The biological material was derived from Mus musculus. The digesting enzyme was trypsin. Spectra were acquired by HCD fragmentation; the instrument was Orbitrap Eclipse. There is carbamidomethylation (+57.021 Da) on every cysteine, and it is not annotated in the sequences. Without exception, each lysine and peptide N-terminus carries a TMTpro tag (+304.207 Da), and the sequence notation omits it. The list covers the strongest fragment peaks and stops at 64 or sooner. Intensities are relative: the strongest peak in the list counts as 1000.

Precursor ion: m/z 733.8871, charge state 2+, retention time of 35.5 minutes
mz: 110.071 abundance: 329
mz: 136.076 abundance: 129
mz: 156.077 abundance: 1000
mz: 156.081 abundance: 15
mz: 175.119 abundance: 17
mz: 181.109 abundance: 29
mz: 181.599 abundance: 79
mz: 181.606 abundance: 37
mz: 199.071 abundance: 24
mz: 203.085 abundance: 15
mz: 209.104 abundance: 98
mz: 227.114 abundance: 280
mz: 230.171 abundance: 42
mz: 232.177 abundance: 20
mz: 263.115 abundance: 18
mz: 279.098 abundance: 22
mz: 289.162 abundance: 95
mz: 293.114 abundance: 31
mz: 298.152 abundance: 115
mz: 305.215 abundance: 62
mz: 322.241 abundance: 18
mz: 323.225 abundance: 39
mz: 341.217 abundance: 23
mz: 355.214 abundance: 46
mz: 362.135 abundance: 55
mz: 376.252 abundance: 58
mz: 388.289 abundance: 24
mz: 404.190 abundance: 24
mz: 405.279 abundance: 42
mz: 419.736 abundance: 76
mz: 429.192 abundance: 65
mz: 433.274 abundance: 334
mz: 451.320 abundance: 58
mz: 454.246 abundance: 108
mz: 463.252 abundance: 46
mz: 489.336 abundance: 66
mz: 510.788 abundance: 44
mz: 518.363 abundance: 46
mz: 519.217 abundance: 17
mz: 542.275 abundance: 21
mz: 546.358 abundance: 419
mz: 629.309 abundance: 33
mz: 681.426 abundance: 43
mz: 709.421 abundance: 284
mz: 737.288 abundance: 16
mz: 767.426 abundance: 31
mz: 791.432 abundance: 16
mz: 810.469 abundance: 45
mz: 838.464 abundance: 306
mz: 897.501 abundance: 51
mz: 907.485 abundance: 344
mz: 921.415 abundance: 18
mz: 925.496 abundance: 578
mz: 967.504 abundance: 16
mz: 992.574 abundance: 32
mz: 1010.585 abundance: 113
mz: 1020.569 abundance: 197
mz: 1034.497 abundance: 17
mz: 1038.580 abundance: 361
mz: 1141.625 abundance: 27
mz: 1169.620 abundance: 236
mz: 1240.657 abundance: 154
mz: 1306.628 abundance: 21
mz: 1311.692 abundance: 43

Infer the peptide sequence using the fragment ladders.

In neutral form, the 2+ precursor at m/z 733.8871 has a mass of 1465.760 Da.

y series, reading in from the C-terminus, initial value water plus a proton (19.018):
y1 156.077: +137.059 = H
y2 227.114: +71.037 = A
y3 298.152: +71.038 = A
y4 429.192: +131.040 = M
y5 542.275: +113.083 = L/I
y6 629.309: +87.034 = S
y8 921.415: +292.106 = a gap consistent with E + Y
y9 1034.497: +113.082 = L/I
End of the y ladder to MH+: 432.27 = Q with the terminal +304.21

b series, N-terminal residue first, counted from a proton (1.007):
b1 433.274: +432.267 = Q with the terminal +304.21
b2 546.358: +113.084 = L/I
b3 709.421: +163.063 = Y
b4 838.464: +129.043 = E
b5 925.496: +87.032 = S
b6 1038.580: +113.084 = L/I
b7 1169.620: +131.040 = M
b8 1240.657: +71.037 = A
b9 1311.692: +71.035 = A
MH+ - H2O - last b ion: 137.06 = H

The sequence assigned to this spectrum is QLYESLMAAH, and its computed mass is 1465.756 Da. The masses do not tell L from I, so that choice is not read from the ladders.

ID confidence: very strong
Peaks accounted for:
* 156.077 = y1 +H
* 227.114 = y2 +A
* 298.152 = y3 +A
* 429.192 = y4 +M
* 542.275 = y5 +L
* 629.309 = y6 +S
* 921.415 = y8 +YE
* 1034.497 = y9 +L
* 433.274 = b1 +Q
* 546.358 = b2 +L
* 709.421 = b3 +Y
* 838.464 = b4 +E
* 925.496 = b5 +S
* 1038.580 = b6 +L
* 1169.620 = b7 +M
* 1240.657 = b8 +A
* 1311.692 = b9 +A
* 209.104 = y2-H2O
* 907.485 = b5-H2O
* 1020.569 = b6-H2O
* 405.279 = a1
* 518.363 = a2
* 681.426 = a3
* 810.469 = a4
* 897.501 = a5
* 1010.585 = a6
* 1141.625 = a7
* 203.085 = int MA
* 293.114 = int YE
* 110.071 = H immonium
* 136.076 = Y immonium
* 305.215 = whole tag